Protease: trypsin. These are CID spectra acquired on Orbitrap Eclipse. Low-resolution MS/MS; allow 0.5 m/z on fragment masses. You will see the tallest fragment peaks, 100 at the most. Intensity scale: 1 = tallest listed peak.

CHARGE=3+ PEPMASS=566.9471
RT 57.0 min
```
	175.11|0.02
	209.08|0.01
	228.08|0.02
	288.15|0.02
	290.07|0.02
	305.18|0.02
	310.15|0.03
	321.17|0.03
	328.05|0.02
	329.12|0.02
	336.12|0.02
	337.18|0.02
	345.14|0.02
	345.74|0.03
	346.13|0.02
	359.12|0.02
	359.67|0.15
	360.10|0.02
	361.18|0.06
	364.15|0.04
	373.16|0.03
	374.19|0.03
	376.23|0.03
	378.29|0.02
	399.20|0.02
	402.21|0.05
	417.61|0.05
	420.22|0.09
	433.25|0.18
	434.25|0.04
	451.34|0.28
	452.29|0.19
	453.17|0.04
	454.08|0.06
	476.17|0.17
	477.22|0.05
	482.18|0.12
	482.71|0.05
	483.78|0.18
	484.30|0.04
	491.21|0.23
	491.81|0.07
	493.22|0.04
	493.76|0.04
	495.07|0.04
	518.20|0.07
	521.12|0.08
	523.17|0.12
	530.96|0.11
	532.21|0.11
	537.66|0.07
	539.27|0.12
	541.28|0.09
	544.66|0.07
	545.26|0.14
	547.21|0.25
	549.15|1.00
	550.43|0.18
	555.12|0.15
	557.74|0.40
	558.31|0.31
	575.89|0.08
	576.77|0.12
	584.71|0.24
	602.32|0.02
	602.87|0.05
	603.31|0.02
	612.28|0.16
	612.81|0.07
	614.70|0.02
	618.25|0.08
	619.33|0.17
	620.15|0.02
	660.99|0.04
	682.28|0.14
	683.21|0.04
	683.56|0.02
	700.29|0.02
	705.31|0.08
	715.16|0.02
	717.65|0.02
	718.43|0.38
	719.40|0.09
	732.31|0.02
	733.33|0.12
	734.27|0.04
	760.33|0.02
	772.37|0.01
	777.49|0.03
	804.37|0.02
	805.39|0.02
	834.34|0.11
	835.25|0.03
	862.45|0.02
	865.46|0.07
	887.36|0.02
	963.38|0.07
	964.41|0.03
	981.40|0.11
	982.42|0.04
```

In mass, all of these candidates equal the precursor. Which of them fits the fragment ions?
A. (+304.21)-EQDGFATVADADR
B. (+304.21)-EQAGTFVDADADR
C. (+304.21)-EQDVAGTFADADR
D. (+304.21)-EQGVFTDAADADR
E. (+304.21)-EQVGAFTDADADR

D
A count of matched b and y ions gives 8 for A, 6 for B, 6 for C, 15 for D and 10 for E.

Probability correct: 99%
Marked peaks:
b4: 718.43
y5: 547.21
y9^2: 491.21
b6^2: 483.78
b5^2: 433.25
b3: 619.33
y4: 476.17
b9^2: 612.28
b4^2: 359.67
b2-NH3: 545.26
y7: 733.33
b8^2: 576.77
y9-H2O^2: 482.18
y9: 981.40
y8: 834.34
b4 iso1: 719.40
y6: 618.25
b11^2: 705.31
b5: 865.46
y3: 361.18
y4 iso1: 477.22
y7 iso1: 734.27
y9 iso1: 982.42
y8 iso1: 835.25
y2: 290.07
y1: 175.11
b3 iso1: 620.15